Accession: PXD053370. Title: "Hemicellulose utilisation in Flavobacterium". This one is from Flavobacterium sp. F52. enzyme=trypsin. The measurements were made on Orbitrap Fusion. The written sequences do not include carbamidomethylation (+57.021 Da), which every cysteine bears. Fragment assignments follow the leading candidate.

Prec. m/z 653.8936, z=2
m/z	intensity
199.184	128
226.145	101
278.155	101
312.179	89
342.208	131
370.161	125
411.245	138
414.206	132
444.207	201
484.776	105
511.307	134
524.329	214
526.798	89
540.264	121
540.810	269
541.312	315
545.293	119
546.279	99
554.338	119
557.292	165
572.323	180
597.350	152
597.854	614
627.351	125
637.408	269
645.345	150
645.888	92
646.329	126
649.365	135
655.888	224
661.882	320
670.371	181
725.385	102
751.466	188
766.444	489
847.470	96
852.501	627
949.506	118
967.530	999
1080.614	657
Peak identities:
y2 +HR	312.179
y3 +V	411.245
y4 +I	524.329
y5 +I	637.408
y7 +TN	852.501
y8 +D	967.530
y9 +L	1080.614
y9^2	540.810
y10^2 +L	597.350
b6	670.371
internal-LDTN	444.207
y9^2 13C	541.312
ID: ILLDTNIIVHR
Assignment confidence: 99%
Modifications: none
Elemental formula: C59H103N17O16
Precursor mass error: -3.2 ppm
Cleavages seen: 8 of 10
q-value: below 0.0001
Order not shown by the fragments: T5-N6, H10-R11